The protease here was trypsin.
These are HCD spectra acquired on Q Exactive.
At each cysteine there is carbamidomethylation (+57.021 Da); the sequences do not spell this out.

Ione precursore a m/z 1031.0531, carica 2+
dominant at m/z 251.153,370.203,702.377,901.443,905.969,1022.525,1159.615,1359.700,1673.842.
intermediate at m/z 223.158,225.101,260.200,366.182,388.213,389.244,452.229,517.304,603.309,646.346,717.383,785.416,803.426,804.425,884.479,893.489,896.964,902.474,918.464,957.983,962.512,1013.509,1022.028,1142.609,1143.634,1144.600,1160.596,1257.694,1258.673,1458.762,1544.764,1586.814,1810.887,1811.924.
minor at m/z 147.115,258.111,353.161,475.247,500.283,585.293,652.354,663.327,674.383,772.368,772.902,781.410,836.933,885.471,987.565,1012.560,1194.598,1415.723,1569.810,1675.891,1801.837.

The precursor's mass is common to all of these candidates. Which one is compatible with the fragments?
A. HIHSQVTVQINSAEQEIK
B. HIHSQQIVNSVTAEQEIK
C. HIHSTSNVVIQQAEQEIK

Candidate A, HIHSQVTVQINSAEQEIK. Looking at matched b and y ions, we get 29 for A, 22 for B and 20 for C.

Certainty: very strong, 99%
Fragment assignments:
  905.969 y16++
  1359.700 y12
  370.203 b3-H2O
  1022.525 precursor-NH3++
  1159.615 y10
  251.153 b2
  901.443 b16++
  702.377 b6
  223.158 a2
  902.474 b8
  1013.509 b9-NH3
  918.464 y8
  1458.762 y13
  1022.028 precursor-H2O++
  1143.634 b10
  1258.673 y11
  884.479 b8-H2O
  896.964 y16-H2O++
  804.425 y7
  603.309 b5
  388.213 b3
  517.304 y4
  260.200 y2
  1544.764 b14
  646.346 y5
  452.229 int HSQV
  803.426 b7
  785.416 b7-H2O
  957.983 b17++
  962.512 y17++
  1257.694 b11
  717.383 y6
  225.101 int HS
  389.244 y3
  836.933 b15++
  674.383 a6
  353.161 int HSQ
  1012.560 b9-H2O
  585.293 b5-H2O
  772.902 b14++
  885.471 b8-NH3
  1415.723 b13
  147.115 y1
  1569.810 y14-NH3
  500.283 y4-NH3
  258.111 int EQ
  475.247 b4